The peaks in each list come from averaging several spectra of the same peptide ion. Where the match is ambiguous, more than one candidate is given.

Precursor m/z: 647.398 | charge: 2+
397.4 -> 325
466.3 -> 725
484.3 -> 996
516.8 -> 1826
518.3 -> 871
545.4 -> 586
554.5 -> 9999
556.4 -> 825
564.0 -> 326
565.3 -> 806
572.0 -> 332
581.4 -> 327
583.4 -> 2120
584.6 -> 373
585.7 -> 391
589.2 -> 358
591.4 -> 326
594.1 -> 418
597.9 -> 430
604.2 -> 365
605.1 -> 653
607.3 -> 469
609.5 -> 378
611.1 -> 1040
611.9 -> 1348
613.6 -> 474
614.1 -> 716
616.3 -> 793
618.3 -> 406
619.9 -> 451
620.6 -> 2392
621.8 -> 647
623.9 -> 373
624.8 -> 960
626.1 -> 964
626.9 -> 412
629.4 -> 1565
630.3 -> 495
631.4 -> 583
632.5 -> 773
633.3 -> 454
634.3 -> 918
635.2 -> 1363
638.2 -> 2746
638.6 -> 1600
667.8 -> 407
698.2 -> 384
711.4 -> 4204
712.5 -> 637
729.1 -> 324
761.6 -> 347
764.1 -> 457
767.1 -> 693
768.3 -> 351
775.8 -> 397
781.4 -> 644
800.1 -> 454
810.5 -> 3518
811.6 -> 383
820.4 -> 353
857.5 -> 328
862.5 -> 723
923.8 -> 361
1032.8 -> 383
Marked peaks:
711.4 → y6
810.5 → y7
554.5 → y10++
484.3 → b5
583.4 → b6
466.3 → b5-H2O
565.3 → b6-H2O
638.2 → precursor-H2O++
584.6 → b6 iso1
712.5 → y6 iso1
811.6 → y7 iso1
Match: VSPSIVPLNVIR
Match probability: 0.99
Modified residues: none; Elemental formula: C59H104N16O16; Monoisotopic mass: 1292.7816 Da; Intensity explained: 43%; Bonds covered: 3 of 11; Protein: Taz1-interacting factor 1 (taf1, O14261)

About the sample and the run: The sample was obtained from Schizosaccharomyces pombe. Peptide fragmentation: CID. Expect fragment mass errors of up to 0.5 m/z.